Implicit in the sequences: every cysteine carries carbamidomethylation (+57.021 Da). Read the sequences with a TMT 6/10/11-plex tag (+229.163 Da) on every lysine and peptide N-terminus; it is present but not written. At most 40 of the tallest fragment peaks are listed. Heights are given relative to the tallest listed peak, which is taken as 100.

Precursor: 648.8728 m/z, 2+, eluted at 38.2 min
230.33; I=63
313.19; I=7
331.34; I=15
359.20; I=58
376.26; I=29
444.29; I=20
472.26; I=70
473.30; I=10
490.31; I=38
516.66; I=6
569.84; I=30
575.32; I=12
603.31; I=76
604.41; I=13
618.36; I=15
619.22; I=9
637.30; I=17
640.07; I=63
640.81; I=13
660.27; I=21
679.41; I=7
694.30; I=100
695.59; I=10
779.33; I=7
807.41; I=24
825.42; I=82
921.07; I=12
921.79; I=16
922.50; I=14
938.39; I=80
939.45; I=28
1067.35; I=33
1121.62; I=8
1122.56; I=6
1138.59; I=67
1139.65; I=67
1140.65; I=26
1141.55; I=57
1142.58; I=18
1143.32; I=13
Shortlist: {"ELMGFNK": "99%"}
Modifications: only the fixed ones
Chemical formula: C53[13C]8H99N11[15N]2O15S
Theoretical neutral mass: 1295.7313 Da
Precursor error: -0.2 ppm
Share of listed intensity explained: 61%
Bonds covered: 6 of 6
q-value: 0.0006
What each peak is:
331.34 → a1
359.20 → b1
376.26 → y1
444.29 → a2
472.26 → b2
490.31 → y2
575.32 → a3
603.31 → b3
604.41 → b3+i
637.30 → y3
640.07 → parent-H2O^2
640.81 → parent-NH3^2
660.27 → b4
694.30 → y4
779.33 → a5
807.41 → b5
825.42 → y5
938.39 → y6
939.45 → y6+i

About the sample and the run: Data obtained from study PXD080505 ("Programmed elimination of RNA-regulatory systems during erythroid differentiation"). Species in the dataset: Homo sapiens and Mus musculus. Sample details: material: sorted blood reticulocytes; method: TMT multiplexed, SPS-MS3 with FAIMS; fraction: BPRP fraction 01. The enzyme used for digestion was trypsin. Spectra were acquired by CID fragmentation. Fragment masses are of low resolution, good to about 0.5 m/z.